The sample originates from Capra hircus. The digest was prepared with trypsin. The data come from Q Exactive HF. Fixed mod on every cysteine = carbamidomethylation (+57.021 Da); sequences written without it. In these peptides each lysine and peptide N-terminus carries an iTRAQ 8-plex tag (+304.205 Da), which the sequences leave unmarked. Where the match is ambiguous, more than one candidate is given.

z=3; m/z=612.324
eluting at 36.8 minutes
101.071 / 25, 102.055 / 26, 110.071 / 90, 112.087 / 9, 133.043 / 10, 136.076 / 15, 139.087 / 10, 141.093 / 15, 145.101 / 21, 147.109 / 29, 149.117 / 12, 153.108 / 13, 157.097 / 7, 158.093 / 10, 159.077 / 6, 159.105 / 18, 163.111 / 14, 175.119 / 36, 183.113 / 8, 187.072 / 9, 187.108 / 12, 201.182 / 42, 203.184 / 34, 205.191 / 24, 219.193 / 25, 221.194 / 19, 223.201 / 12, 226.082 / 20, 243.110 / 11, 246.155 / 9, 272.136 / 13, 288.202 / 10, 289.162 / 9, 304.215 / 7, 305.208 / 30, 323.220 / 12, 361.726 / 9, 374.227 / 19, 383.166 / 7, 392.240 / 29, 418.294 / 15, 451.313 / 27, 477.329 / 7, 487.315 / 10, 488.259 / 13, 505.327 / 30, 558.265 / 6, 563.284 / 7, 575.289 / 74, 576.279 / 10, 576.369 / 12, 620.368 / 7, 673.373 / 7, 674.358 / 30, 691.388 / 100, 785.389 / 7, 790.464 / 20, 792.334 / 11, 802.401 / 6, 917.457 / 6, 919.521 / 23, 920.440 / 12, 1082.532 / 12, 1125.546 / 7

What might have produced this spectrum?
SLADVENQVSAQNR
Estimated confidence: 0.99

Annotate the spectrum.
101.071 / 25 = imm(Q), 102.055 / 26 = imm(E), 110.071 / 90 = unassigned, 112.087 / 9 = imm(R-NH3), 133.043 / 10 = unassigned, 136.076 / 15 = unassigned, 139.087 / 10 = unassigned, 141.093 / 15 = unassigned, 145.101 / 21 = unassigned, 147.109 / 29 = unassigned, 149.117 / 12 = unassigned, 153.108 / 13 = unassigned, 157.097 / 7 = unassigned, 158.093 / 10 = y1-NH3, 159.077 / 6 = unassigned, 159.105 / 18 = unassigned, 163.111 / 14 = unassigned, 175.119 / 36 = y1, 183.113 / 8 = unassigned, 187.072 / 9 = unassigned, 187.108 / 12 = unassigned, 201.182 / 42 = unassigned, 203.184 / 34 = unassigned, 205.191 / 24 = unassigned, 219.193 / 25 = unassigned, 221.194 / 19 = unassigned, 223.201 / 12 = unassigned, 226.082 / 20 = unassigned, 243.110 / 11 = unassigned, 246.155 / 9 = unassigned, 272.136 / 13 = y2-NH3, 288.202 / 10 = unassigned, 289.162 / 9 = y2, 304.215 / 7 = unassigned, 305.208 / 30 = unassigned, 323.220 / 12 = unassigned, 361.726 / 9 = unassigned, 374.227 / 19 = unassigned, 383.166 / 7 = unassigned, 392.240 / 29 = b1, 418.294 / 15 = unassigned, 451.313 / 27 = unassigned, 477.329 / 7 = a2, 487.315 / 10 = b2-H2O, 488.259 / 13 = y4, 505.327 / 30 = b2, 558.265 / 6 = y5-NH3, 563.284 / 7 = unassigned, 575.289 / 74 = y5, 576.279 / 10 = unassigned, 576.369 / 12 = b3, 620.368 / 7 = unassigned, 673.373 / 7 = b4-H2O, 674.358 / 30 = y6, 691.388 / 100 = b4, 785.389 / 7 = y7-NH3, 790.464 / 20 = b5, 792.334 / 11 = unassigned, 802.401 / 6 = y7, 917.457 / 6 = unassigned, 919.521 / 23 = b6, 920.440 / 12 = unassigned, 1082.532 / 12 = unassigned, 1125.546 / 7 = unassigned

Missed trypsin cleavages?
Count: 0.

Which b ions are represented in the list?
b1, b2, b3, b4, b5 and b6.

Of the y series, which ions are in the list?
y1, y2, y4, y5, y6 and y7.